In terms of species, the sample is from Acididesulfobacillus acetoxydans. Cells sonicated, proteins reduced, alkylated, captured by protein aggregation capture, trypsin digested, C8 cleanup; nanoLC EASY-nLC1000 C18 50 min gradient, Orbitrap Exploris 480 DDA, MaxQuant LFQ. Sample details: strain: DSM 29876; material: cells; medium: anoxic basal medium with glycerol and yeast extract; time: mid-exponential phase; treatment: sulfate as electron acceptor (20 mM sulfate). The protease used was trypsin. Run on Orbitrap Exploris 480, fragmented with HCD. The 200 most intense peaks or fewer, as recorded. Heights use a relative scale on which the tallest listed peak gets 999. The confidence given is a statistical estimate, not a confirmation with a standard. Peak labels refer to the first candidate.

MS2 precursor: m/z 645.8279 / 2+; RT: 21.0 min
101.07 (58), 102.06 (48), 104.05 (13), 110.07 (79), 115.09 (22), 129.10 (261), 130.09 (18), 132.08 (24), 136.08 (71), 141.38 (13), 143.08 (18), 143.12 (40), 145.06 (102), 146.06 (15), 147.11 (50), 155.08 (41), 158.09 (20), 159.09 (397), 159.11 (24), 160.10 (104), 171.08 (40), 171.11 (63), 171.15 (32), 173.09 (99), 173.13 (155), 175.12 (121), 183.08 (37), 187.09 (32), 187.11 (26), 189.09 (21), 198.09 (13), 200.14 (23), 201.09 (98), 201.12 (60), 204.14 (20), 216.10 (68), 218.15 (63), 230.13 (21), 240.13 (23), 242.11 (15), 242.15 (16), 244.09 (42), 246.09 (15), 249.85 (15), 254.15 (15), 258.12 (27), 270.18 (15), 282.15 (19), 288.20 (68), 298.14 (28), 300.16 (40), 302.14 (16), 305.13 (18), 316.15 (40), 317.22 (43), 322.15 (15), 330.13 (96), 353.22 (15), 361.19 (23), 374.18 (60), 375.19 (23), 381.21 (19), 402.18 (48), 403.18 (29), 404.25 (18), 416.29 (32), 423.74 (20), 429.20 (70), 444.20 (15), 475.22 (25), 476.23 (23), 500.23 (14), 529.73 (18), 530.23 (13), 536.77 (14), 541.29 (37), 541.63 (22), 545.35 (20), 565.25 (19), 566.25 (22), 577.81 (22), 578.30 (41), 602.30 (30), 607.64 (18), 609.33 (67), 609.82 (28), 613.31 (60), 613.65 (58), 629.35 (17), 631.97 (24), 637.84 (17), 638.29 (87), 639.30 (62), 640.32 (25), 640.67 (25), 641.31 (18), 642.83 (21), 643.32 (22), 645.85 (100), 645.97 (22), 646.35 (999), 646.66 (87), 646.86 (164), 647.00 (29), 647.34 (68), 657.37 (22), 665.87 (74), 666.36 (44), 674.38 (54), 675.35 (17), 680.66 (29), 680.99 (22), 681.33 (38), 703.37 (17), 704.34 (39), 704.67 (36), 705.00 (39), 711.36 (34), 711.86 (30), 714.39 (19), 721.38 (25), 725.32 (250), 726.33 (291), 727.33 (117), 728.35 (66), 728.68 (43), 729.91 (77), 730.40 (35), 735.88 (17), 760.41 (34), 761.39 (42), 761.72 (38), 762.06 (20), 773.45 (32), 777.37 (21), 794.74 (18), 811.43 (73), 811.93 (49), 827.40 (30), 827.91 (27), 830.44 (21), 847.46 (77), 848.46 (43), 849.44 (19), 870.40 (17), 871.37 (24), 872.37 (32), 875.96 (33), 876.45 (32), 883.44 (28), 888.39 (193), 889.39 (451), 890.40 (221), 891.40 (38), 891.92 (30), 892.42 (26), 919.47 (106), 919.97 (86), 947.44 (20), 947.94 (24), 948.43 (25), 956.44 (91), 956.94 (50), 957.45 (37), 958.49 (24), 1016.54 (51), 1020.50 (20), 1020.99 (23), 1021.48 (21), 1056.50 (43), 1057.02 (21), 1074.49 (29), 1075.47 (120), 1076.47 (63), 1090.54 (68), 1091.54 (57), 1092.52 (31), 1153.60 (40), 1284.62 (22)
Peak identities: y1 +K 147.11, y2 +G 204.14, y3 +L 317.22, y4 +S 404.25, y8 847.46, y10 +DQ 1090.54, b2 +SL 201.12, b3 +D 316.15, y1-H2O 129.10, y1-NH3 130.09, y2-NH3 187.11, y9-NH3 958.49, y10-H2O²⁺ 536.77, b3-H2O 298.14, b9-H2O 956.44, a2 173.13, imm Q 101.07, y8 M+1 848.46, b9-H2O M+1 957.45, y10 M+1 1091.54
Best hit: SLDQSLDQSLGK, probability 0.90
Modifications: none | Elemental formula: C53H91N15O22 | Theoretical neutral mass: 1289.6463 Da | Explained intensity: 12% | Source protein: Anti-sigma factor N-terminus (DEACI_0343, A0A8S0XAD8) | Position in protein: 462-473 | Taxon: Acididesulfobacillus acetoxydans
Probably co-isolated: SGAWYSYNGER (2+), giving b2 145.06, y1 175.12, b3 216.10, y3 361.19, b4 402.18, b5 565.25, y5 638.29, y6 725.32, y7 888.39